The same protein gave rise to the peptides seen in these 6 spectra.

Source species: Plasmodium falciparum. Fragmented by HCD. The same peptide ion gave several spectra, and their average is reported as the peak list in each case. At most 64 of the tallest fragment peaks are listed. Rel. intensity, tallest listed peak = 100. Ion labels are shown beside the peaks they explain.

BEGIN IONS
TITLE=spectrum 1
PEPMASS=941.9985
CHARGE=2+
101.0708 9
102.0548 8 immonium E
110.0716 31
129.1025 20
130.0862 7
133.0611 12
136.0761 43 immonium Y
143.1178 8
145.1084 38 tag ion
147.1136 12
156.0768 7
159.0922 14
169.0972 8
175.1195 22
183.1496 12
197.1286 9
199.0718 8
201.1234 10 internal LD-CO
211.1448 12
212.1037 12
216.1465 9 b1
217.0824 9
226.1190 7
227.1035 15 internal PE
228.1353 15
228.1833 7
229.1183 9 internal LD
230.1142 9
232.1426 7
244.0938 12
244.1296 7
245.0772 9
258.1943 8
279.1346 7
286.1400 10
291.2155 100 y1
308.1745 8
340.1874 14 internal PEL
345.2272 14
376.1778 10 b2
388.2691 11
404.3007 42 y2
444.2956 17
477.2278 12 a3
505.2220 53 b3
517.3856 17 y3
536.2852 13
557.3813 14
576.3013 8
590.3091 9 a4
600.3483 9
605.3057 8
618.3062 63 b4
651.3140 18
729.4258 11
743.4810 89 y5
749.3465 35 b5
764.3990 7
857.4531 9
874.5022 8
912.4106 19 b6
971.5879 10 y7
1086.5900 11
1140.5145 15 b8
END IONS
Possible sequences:
1) (+144.10)-AC(+57.02)ELMYLDPELIK(+144.10)	99%

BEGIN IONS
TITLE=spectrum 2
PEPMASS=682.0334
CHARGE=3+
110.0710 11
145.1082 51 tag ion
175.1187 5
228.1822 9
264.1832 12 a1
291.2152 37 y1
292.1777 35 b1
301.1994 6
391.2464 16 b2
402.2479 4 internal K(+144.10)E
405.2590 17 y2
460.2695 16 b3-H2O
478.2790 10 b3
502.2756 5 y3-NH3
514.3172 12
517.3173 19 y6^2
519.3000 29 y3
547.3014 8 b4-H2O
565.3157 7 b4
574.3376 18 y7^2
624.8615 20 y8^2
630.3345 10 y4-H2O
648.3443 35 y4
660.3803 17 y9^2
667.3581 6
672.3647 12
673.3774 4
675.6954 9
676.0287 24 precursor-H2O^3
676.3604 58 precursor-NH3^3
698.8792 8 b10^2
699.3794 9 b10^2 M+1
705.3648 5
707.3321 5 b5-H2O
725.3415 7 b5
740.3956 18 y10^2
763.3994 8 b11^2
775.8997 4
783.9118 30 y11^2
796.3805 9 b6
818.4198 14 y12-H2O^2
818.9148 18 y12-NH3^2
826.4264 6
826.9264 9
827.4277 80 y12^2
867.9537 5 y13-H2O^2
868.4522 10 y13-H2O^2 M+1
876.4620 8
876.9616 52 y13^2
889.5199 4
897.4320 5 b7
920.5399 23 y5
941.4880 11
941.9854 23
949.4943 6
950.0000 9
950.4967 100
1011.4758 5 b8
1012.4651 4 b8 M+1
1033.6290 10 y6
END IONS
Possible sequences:
1) (+144.10)-FVSSC(+57.02)ATNLK(+144.10)ENNK(+144.10)	99%

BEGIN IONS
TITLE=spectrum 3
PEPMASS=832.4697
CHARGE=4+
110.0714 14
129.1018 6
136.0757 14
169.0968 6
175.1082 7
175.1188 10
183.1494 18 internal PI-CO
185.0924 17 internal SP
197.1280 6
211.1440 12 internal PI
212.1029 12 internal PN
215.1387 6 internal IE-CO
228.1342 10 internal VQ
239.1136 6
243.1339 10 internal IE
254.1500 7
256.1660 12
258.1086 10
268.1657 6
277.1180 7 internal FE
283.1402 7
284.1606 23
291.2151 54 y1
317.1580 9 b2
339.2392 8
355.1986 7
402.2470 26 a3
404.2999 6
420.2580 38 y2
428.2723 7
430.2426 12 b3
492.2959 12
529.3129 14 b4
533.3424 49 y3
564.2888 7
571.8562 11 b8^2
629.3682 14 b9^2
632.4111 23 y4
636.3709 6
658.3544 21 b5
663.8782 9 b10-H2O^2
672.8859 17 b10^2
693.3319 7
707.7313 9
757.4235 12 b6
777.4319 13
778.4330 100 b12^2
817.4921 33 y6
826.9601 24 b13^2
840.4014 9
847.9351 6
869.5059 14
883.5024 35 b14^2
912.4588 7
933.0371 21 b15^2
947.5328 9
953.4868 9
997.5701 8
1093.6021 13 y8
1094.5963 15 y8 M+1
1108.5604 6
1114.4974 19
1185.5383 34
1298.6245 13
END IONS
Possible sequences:
1) (+144.10)-GDLVEVIK(+144.10)DSPNPIVQQLFEGQVIEK(+144.10)	99%

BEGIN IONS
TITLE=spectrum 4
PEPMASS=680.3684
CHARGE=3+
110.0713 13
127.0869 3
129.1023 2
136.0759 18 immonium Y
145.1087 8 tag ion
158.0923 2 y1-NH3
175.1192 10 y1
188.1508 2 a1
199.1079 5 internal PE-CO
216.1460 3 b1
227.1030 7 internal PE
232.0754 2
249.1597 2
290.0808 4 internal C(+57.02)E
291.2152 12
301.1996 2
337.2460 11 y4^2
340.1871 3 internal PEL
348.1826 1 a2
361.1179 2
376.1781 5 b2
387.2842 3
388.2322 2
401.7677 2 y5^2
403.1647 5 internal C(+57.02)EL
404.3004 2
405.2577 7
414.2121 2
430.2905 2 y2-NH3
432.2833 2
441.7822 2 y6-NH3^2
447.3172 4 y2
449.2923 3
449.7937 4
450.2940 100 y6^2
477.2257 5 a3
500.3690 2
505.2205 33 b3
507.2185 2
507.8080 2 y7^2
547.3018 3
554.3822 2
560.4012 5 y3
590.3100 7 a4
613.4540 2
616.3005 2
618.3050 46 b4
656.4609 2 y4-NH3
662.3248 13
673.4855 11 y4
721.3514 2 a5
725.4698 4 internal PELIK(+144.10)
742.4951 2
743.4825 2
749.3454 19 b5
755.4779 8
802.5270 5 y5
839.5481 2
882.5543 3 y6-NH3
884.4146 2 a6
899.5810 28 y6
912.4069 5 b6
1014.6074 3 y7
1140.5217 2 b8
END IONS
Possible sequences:
1) (+144.10)-AC(+57.02)ELMYLDPELIK(+144.10)R	99%

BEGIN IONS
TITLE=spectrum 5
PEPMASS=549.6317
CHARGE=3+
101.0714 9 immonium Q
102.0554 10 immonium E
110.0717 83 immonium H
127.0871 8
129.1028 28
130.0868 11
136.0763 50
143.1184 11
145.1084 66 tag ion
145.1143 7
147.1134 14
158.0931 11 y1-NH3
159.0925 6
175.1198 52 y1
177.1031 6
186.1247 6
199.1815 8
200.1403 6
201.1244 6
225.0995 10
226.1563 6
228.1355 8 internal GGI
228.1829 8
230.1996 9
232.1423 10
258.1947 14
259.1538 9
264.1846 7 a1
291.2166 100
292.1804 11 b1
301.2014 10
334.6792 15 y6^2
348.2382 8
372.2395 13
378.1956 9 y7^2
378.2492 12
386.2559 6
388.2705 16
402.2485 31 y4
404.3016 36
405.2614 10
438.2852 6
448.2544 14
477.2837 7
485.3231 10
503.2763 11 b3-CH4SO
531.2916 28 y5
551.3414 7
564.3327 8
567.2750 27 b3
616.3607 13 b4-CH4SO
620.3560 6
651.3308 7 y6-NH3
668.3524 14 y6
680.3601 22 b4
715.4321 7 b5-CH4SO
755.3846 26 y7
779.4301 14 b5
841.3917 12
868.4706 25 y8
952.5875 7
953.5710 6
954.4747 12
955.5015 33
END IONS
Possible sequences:
1) (+144.10)-FM(+15.99)QLVISHEGGIR	99%

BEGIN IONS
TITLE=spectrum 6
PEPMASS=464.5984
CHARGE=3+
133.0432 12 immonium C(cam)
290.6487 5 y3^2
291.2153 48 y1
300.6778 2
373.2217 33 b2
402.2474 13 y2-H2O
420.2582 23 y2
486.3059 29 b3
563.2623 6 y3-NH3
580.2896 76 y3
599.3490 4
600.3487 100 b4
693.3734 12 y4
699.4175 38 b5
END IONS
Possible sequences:
1) (+144.10)-EVINVLC(+57.02)EK(+144.10)	99%

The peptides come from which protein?
Myosin-A (MyoA, Q8IDR3).

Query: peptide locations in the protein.
FMQLVISHEGGIR (251-263), ACELMYLDPELIK (392-404), ACELMYLDPELIKR (392-405), EVINVLCEK (526-534), FVSSCATNLKENNK (556-569), GDLVEVIKDSPNPIVQQLFEGQVIEK (607-632).

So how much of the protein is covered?
Of 818 residues, they cover 76 (9%).